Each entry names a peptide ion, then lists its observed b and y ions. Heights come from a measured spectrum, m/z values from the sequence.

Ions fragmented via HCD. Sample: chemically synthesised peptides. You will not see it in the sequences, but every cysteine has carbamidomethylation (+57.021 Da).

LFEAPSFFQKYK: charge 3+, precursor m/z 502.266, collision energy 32
	147.113 [9] y1+
	261.160 [18] b2+
	310.176 [11] y2+
	357.203 [2] y5++
	390.202 [3] b3+
	430.737 [3] y6++
	438.271 [9] y3+
	461.239 [3] b4+
	474.253 [5] y7++
	522.779 [100] y8++
	558.292 [31] b5+
	566.330 [9] y4+
	622.819 [9] y10++
	696.353 [11] y11++
	713.398 [20] y5+
	860.466 [14] y6+
	947.499 [23] y7+
	1044.551 [33] y8+
	1115.588 [9] y9+
	1244.631 [1] y10+

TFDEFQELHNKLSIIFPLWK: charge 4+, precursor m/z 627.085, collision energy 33
	147.113 [17] y1+
	249.123 [40] b2+
	272.168 [9] y4++
	333.192 [44] y2+
	345.702 [4] y5++
	364.150 [13] b3+
	446.276 [8] y3+
	493.193 [7] b4+
	543.329 [100] y4+
	622.693 [1] y15+++
	671.716 [5] y16+++
	679.913 [2] y11++
	687.354 [1] b17+++
	690.397 [55] y5+
	748.443 [18] y12++
	751.867 [2] b12++
	753.072 [13] y18+++
	795.383 [4] b13++
	802.095 [3] y19+++
	803.481 [45] y6+
	804.985 [10] y13++
	869.506 [14] y14++
	916.565 [18] y7+
	933.535 [12] y15++
	1003.598 [43] y8+
	1007.070 [14] y16++
	1071.591 [1] y17++
	1116.682 [12] y9+
	1244.776 [2] y10+
	1358.819 [2] y11+

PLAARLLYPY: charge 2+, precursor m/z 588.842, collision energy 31
	182.081 [2] y1+
	211.144 [10] b2+
	279.134 [100] y2+
	282.181 [3] b3+
	311.705 [2] b6++
	368.247 [9] b7++
	442.197 [9] y3+
	449.779 [7] b8++
	498.305 [4] b9++
	509.319 [3] b5+
	622.404 [3] b6+
	735.488 [19] b7+
	824.466 [1] y6+
	895.504 [4] y7+
	898.551 [59] b8+
	966.541 [25] y8+
	1079.625 [8] y9+

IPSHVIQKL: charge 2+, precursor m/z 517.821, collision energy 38
	132.102 [26] y1+
	211.144 [15] b2+
	260.197 [71] y2+
	369.237 [33] y6++
	388.255 [13] y3+
	412.753 [13] y7++
	435.235 [24] b4+
	452.274 [7] b8++
	461.279 [45] y8++
	501.340 [18] y4+
	534.303 [100] b5+
	600.408 [24] y5+
	647.388 [21] b6+
	737.467 [19] y6+
	775.446 [11] b7+
	824.499 [29] y7+
	921.552 [27] y8+

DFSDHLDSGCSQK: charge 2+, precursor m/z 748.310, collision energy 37
	147.113 [52] y1+
	263.103 [46] b2+
	275.171 [17] y2+
	350.135 [8] b3+
	362.203 [35] y3+
	465.162 [3] b4+
	516.232 [36] y9++
	522.234 [19] y4+
	573.746 [4] y10++
	579.255 [26] y5+
	602.221 [79] b5+
	617.262 [9] y11++
	666.288 [72] y6+
	690.796 [6] y12++
	715.305 [55] b6+
	781.315 [100] y7+
	830.332 [50] b7+
	894.399 [74] y8+
	917.364 [18] b8+
	974.385 [27] b9+
	1031.458 [23] y9+
	1134.416 [15] b10+
	1146.484 [9] y10+
	1221.448 [9] b11+
	1233.516 [11] y11+

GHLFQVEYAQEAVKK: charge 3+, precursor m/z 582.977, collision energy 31
	147.113 [17] y1+
	195.088 [23] b2+
	275.208 [6] y2+
	292.153 [6] b5++
	308.172 [12] b3+
	341.687 [4] b6++
	351.711 [2] y6++
	374.276 [2] y3+
	387.229 [3] y7++
	406.208 [4] b7++
	445.313 [6] y4+
	455.240 [6] b4+
	468.761 [8] y8++
	487.740 [3] b8++
	574.356 [8] y5+
	582.817 [55] y10++
	583.299 [100] b5+
	646.846 [3] y11++
	682.367 [18] b6+
	702.414 [15] y6+
	720.380 [6] y12++
	773.452 [20] y7+
	776.922 [8] y13++
	811.410 [23] b7+
	936.515 [21] y8+
	974.473 [2] b8+
	1065.557 [9] y9+
	1164.626 [4] y10+

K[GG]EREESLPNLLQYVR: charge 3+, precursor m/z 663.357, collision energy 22
	175.119 [3] y1+
	274.187 [2] y2+
	339.700 [1] y5++
	393.691 [2] b5++
	396.242 [1] y6++
	493.749 [38] b7++
	501.790 [100] y8++
	528.289 [1] b3+
	542.275 [7] b8++
	558.332 [4] y9++
	565.309 [21] y4+
	599.297 [14] b9++
	655.839 [32] b10++
	678.393 [24] y5+
	712.381 [16] b11++
	776.410 [5] b12++
	786.374 [2] b5+
	791.477 [7] y6+
	857.942 [3] b13++
	873.406 [7] b6+
	905.520 [8] y7+
	907.476 [2] b14++
	986.490 [57] b7+
	1002.573 [35] y8+
	1197.586 [2] b9+
	1310.670 [1] b10+

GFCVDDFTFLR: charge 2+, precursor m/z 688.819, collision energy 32
	175.119 [11] y1+
	205.097 [10] b2+
	288.203 [6] y2+
	365.128 [29] b3+
	435.271 [8] y3+
	536.319 [15] y4+
	586.774 [4] y9++
	683.388 [30] y5+
	798.414 [28] y6+
	913.441 [100] y7+
	1012.510 [58] y8+
	1172.541 [27] y9+

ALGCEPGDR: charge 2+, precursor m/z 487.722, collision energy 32
	175.119 [10] y1+
	185.128 [19] b2+
	242.150 [4] b3+
	347.167 [2] y3+
	367.150 [4] y6++
	444.220 [60] y4+
	452.203 [2] y8++
	573.263 [17] y5+
	733.293 [12] y6+
	790.315 [100] y7+
	903.399 [2] y8+

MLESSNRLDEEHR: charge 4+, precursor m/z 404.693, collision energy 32
	156.593 [2] y2++
	175.119 [39] y1+
	245.132 [3] b2+
	312.178 [48] y2+
	414.866 [2] y10+++
	441.220 [13] y3+
	477.741 [8] y7++
	534.763 [13] y8++
	570.263 [20] y4+
	578.279 [35] y9++
	621.795 [100] y10++
	685.290 [13] y5+
	686.316 [49] y11++
	798.374 [9] y6+

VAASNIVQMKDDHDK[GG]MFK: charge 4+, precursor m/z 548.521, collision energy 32
	147.113 [24] y1+
	171.113 [59] b2+
	242.150 [7] b3+
	294.181 [15] y2+
	425.222 [11] y3+
	517.740 [11] y7++
	556.309 [5] b6+
	621.634 [7] y14+++
	639.301 [22] y9++
	650.645 [14] y15+++
	667.360 [21] y4+
	674.324 [14] y16+++
	704.821 [29] y10++
	768.850 [18] y11++
	782.387 [13] y5+
	818.385 [100] y12++
	874.927 [25] y13++
	919.445 [11] y6+
	931.948 [19] y14++
	975.464 [25] y15++
	1034.472 [6] y7+
	1149.499 [17] y8+
	1277.594 [8] y9+
	1408.635 [7] y10+

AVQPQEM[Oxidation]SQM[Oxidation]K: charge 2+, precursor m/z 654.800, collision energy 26
	147.113 [2] y1+
	171.113 [21] b2+
	294.148 [2] y2+
	299.171 [41] b3+
	422.207 [1] y3+
	457.191 [1] y7++
	505.718 [43] y8++
	509.239 [5] y4+
	569.747 [28] y9++
	656.274 [5] y5+
	785.317 [4] y6+
	913.375 [1] y7+
	1010.428 [100] y8+
	1138.487 [4] y9+

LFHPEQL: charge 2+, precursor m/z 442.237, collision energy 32
	132.102 [41] y1+
	260.160 [4] y2+
	261.160 [2] b2+
	312.661 [7] b5++
	376.690 [5] b6++
	398.219 [100] b3+
	486.256 [9] y4+
	495.271 [3] b4+
	624.314 [33] b5+
	752.373 [18] b6+
	770.383 [2] y6+